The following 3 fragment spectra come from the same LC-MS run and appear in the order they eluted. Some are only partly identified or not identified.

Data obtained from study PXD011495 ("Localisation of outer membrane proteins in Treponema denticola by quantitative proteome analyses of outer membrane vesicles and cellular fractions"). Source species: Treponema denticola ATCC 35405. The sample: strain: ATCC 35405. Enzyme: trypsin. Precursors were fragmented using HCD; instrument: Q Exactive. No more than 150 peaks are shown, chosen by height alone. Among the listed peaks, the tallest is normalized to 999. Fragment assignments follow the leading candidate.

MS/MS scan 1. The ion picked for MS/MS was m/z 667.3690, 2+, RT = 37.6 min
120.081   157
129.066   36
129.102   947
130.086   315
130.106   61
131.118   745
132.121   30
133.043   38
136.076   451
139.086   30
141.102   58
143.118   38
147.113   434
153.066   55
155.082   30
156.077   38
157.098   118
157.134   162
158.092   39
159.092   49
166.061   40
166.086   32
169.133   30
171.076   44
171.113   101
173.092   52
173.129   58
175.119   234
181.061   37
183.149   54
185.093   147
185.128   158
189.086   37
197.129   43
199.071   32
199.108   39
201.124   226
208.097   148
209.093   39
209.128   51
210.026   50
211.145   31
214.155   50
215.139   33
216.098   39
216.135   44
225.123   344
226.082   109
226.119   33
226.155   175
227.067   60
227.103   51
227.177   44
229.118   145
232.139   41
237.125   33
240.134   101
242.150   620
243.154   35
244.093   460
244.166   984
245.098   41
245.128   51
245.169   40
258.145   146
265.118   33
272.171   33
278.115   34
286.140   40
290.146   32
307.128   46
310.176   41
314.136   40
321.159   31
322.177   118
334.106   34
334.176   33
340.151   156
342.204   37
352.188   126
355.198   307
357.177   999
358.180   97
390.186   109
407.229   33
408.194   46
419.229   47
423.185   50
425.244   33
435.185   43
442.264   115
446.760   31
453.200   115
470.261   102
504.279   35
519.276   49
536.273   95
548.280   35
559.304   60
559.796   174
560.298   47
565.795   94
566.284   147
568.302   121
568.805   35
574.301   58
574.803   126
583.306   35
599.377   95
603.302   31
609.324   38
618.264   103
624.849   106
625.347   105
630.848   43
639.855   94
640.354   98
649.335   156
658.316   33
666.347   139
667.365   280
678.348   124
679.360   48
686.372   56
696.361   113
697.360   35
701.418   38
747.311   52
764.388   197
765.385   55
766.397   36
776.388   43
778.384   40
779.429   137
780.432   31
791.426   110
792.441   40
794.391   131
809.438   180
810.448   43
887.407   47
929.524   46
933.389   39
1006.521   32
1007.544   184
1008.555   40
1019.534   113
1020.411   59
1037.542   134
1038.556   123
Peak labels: none made
First choice: unassigned
Precursor neutral mass: 1332.723 Da

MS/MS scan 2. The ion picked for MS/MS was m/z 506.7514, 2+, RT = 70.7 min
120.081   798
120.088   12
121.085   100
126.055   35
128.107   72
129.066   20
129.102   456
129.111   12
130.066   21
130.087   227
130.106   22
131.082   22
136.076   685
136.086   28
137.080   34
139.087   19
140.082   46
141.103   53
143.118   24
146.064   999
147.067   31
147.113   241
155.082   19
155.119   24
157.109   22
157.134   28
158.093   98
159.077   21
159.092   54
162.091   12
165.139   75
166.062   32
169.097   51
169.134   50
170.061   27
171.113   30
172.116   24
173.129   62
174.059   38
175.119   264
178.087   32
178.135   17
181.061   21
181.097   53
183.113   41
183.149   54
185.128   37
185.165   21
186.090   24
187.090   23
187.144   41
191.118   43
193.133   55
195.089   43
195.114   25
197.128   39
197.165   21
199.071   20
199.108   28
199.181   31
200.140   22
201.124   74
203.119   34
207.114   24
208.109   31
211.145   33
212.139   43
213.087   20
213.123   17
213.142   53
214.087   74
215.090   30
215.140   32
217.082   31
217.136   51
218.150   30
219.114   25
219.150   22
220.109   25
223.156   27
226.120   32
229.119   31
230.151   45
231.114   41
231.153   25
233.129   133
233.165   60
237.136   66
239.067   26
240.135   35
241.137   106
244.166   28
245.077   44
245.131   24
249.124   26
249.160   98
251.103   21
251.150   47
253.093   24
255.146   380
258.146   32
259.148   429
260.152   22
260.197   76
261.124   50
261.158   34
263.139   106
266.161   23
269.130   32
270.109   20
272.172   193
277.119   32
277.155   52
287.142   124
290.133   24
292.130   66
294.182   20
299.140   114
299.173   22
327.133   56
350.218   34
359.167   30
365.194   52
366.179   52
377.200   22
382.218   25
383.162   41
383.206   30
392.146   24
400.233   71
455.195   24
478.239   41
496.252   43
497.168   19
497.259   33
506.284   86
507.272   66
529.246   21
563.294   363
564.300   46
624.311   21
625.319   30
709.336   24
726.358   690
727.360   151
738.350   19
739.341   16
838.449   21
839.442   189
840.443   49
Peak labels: none made
First choice: not identified
Precursor neutral mass: 1011.488 Da

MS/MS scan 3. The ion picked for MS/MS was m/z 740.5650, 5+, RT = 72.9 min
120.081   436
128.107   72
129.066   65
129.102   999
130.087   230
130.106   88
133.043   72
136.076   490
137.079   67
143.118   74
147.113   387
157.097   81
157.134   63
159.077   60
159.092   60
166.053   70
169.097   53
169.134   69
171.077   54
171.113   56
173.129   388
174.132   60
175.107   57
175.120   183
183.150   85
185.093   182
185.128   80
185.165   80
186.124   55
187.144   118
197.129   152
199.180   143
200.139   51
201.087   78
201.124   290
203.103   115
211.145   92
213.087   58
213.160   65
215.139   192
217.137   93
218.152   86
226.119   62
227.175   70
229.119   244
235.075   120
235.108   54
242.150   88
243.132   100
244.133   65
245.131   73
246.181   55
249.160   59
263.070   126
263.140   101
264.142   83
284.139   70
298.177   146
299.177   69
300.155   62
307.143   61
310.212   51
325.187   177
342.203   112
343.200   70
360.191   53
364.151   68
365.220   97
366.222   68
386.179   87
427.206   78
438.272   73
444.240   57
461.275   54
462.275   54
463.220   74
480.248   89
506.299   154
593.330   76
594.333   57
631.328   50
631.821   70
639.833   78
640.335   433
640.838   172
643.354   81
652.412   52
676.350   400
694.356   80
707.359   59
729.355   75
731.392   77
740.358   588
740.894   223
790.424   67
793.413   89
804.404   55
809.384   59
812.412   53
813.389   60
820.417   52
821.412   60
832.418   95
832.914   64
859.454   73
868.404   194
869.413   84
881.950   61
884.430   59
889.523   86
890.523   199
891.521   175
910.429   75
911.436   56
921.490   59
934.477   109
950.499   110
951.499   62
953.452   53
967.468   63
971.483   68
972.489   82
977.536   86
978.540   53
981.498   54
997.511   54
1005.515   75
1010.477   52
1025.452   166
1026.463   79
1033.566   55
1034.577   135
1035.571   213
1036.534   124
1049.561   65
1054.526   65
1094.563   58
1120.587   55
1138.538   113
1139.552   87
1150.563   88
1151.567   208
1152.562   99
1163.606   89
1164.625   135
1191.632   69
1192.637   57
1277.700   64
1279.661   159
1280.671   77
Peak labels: none made
First choice: unidentified
Precursor neutral mass: 3697.789 Da